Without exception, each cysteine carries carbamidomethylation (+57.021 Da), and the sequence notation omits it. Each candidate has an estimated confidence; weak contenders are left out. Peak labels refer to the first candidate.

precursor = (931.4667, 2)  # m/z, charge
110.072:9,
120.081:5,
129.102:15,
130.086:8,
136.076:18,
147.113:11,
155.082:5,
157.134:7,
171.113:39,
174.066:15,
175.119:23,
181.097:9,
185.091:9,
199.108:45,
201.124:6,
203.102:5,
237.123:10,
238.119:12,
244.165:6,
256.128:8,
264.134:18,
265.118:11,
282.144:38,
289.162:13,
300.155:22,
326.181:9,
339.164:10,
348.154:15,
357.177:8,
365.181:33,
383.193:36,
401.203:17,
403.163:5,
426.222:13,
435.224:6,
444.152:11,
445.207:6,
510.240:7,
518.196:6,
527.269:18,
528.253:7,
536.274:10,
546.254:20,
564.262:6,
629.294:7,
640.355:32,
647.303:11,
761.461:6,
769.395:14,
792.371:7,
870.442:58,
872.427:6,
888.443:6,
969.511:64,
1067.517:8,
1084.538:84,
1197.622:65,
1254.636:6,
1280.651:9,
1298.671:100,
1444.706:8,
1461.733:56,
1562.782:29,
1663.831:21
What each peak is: [(175.12, "y1 +R"), (289.16, "y2 +N"), (426.22, "y3 +H"), (527.27, "y4 +T"), (640.36, "y5 +L"), (769.40, "y6 +E"), (870.44, "y7 +T"), (969.51, "y8 +V"), (1084.54, "y9 +D"), (1197.62, "y10 +L"), (1298.67, "y11 +T"), (1461.73, "y12 +Y"), (1562.78, "y13 +T"), (1663.83, "y14 +T"), (199.11, "b2 +TP"), (300.16, "b3 +T"), (401.20, "b4 +T"), (564.26, "b5 +Y"), (510.24, "y4-NH3"), (1067.52, "y9-NH3"), (1280.65, "y11-H2O"), (1444.71, "y12-NH3"), (872.43, "y15-NH3++"), (181.10, "b2-H2O"), (282.14, "b3-H2O"), (383.19, "b4-H2O"), (546.25, "b5-H2O"), (647.30, "b6-H2O"), (171.11, "a2"), (536.27, "a5"), (185.09, "TT-H2O internal"), (201.12, "VT internal"), (203.10, "TT internal"), (237.12, "TY-CO internal"), (265.12, "TY internal"), (110.07, "Imm-H"), (136.08, "Imm-Y")]
Match: TPTTYTLDVTELTHNR
Match confidence: almost certain
Theoretical neutral mass: 1860.9218 Da; Mass error: -1.6 ppm; Precursor neutral mass: 1860.919 Da

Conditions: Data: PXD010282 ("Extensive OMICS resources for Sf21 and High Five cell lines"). Species listed for the study: Spodoptera frugiperda and Trichoplusia ni. Experimental condition: strain: Sf21; material: cells; extract: tryptic peptides, high pH reversed-phase prefractionated; method: MaxQuant Andromeda peak list, HCD FTMS. Enzyme used for proteolysis: trypsin. These are deconvoluted peaks, so an ion of higher charge, the precursor included, can appear at its 1+ m/z.